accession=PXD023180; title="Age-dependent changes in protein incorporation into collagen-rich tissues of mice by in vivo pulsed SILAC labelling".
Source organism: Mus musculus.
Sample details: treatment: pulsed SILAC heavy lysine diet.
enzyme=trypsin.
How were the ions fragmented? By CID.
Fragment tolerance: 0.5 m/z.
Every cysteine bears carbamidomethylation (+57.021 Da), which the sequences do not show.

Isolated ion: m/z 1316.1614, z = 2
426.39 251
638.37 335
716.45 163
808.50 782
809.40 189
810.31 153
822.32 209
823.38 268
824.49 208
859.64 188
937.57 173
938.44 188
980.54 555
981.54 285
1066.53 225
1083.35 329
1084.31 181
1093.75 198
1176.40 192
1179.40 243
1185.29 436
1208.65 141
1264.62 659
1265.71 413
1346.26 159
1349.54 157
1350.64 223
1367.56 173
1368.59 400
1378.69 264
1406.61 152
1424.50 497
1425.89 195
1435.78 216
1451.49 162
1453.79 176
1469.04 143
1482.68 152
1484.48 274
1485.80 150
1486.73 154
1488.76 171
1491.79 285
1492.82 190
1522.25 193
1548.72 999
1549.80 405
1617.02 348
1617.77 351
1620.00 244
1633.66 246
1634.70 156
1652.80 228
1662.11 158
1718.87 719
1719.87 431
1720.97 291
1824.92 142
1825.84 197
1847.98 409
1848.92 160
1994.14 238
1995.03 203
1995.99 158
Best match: FDGFGGGFGAGLGGGLGGGIGDGLLVGSEK[+6.0201] (90%)
Modified residues: a heavy SILAC label on K30
Calculated mass: 2630.3072 Da
Share of listed intensity explained: 55%
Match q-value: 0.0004
Measured neutral mass: 2630.308 Da
Assignments: {"426.39": "y4+", "638.37": "y6+", "808.50": "y8+", "809.40": "y8+ M+1", "980.54": "y10+", "981.54": "y10+ M+1", "1083.35": "b12+ or y26++", "1093.75": "y11+", "1179.40": "b14-H2O+", "1185.29": "y28++", "1264.62": "y14+", "1265.71": "y14+ M+1", "1349.54": "b16-H2O+", "1367.56": "b16+", "1406.61": "b17-H2O+", "1424.50": "b17+", "1491.79": "y17+", "1492.82": "y17+ M+1", "1548.72": "y18+", "1549.80": "y18+ M+1", "1633.66": "b20-H2O+", "1634.70": "b20-H2O+ M+1", "1662.11": "y19+", "1718.87": "y20+", "1719.87": "y20+ M+1", "1994.14": "y23+", "1995.03": "y23+ M+1"}